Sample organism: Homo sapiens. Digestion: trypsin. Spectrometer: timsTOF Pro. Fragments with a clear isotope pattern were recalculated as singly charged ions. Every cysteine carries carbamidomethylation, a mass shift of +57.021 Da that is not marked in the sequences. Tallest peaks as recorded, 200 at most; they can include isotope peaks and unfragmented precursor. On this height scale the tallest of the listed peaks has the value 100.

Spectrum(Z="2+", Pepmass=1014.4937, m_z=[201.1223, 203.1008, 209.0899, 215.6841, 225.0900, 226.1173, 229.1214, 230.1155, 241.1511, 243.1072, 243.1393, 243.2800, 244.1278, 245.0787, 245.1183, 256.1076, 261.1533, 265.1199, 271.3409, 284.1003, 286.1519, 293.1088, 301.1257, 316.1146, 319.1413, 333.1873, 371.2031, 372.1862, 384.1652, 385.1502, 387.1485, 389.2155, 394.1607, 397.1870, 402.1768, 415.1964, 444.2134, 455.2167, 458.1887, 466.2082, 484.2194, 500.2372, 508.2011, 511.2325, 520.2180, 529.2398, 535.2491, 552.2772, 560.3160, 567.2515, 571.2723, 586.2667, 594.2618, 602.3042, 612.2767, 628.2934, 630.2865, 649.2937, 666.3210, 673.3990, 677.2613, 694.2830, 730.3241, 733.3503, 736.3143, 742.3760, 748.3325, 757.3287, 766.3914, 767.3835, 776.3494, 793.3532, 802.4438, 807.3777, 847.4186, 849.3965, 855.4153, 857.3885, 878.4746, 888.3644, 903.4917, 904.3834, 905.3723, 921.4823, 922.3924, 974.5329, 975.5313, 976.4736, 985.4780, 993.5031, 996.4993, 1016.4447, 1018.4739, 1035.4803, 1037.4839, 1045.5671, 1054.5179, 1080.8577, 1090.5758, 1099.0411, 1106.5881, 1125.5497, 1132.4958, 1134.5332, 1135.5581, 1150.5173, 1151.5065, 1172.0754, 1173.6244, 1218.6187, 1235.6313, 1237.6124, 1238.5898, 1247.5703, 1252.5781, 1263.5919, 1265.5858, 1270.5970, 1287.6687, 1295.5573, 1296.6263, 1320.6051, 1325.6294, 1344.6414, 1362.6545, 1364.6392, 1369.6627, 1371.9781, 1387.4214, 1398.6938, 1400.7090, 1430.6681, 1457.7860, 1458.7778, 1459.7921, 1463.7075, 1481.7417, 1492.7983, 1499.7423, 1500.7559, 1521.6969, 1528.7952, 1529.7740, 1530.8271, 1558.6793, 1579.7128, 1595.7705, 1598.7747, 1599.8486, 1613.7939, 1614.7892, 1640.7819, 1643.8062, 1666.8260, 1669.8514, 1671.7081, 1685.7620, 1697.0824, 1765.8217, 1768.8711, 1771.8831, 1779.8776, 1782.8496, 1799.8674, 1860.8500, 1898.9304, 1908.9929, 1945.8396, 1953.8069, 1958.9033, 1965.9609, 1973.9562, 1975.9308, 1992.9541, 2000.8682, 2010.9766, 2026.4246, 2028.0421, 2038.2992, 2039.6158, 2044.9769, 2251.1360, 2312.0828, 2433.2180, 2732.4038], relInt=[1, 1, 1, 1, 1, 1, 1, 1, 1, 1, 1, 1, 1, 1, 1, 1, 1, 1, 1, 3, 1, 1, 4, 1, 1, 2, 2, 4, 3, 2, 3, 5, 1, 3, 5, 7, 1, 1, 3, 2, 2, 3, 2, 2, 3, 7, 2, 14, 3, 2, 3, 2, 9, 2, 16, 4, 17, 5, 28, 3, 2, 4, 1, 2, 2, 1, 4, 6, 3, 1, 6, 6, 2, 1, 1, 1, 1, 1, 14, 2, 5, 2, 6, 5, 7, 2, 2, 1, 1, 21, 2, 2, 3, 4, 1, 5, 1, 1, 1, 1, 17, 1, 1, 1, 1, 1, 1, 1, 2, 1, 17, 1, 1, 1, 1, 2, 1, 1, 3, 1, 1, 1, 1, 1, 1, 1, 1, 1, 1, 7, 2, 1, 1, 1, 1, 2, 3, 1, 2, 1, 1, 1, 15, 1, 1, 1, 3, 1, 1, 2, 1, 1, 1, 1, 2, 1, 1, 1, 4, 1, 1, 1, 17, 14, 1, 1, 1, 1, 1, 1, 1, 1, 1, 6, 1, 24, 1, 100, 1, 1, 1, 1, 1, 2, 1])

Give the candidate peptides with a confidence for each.
EVWNTYELDLVNYQNK (prob. 0.99)

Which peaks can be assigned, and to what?
261.1533: y(2)
389.2155: y(3)
552.2772: y(4)
666.3210: y(5)
878.4746: y(7)
993.5031: y(8)
1106.5881: y(9)
1235.6313: y(10)
1398.6938: y(11)
1499.7423: y(12)
1613.7939: y(13)
1799.8674: y(14)
1898.9304: y(15)
229.1214: b(2)
415.1964: b(3)
529.2398: b(4)
630.2865: b(5)
793.3532: b(6)
922.3924: b(7)
1035.4803: b(8)
1150.5173: b(9)
1263.5919: b(10)
1362.6545: b(11)
244.1278: y(2)-NH3
371.2031: y(3)-H2O
372.1862: y(3)-NH3
535.2491: y(4)-NH3
649.2937: y(5)-NH3
976.4736: y(8)-NH3
1481.7417: y(12)-H2O
1595.7705: y(13)-H2O
1782.8496: y(14)-NH3
397.1870: b(3)-H2O
511.2325: b(4)-H2O
612.2767: b(5)-H2O
904.3834: b(7)-H2O
905.3723: b(7)-NH3
1132.4958: b(9)-H2O
1344.6414: b(11)-H2O
201.1223: a(2)
243.1072: int. QN
265.1199: int. TY
384.1652: int. WNT-H2O
394.1607: int. TYE
402.1768: int. WNT
508.2011: int. NTYE
520.2180: int. NYQN
1500.7559: y(12) iso1
1614.7892: y(13) iso1

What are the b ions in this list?
b2, b3, b4, b5, b6, b7, b8, b9, b10 and b11.